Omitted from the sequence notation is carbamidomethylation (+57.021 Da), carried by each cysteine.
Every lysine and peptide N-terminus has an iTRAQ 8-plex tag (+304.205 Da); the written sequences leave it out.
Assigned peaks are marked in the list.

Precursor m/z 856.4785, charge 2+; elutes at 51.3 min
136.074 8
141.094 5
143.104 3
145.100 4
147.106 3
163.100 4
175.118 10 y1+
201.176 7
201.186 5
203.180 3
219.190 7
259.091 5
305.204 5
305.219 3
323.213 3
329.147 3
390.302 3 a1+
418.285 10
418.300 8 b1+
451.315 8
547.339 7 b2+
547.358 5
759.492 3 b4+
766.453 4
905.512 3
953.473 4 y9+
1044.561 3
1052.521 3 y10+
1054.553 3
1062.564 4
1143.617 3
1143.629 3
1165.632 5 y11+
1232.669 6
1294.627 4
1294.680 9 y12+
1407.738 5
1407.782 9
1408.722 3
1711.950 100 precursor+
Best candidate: LEIVSSFSVGVDR (probable, 90%)
PTMs: only the fixed ones
Formula: C69[13C]7H126N19[15N]O24
Mass error: -2.0 ppm
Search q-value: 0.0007
Precursor neutral mass: 1710.942 Da

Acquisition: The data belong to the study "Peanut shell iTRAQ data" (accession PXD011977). The material is from Arachis hypogaea. The sample: run type: fraction series; material: shell; extract: high-pH reversed-phase peptide fraction; itraq channels: mixed treatment conditions. For digestion, trypsin was used. MS used: TripleTOF 5600.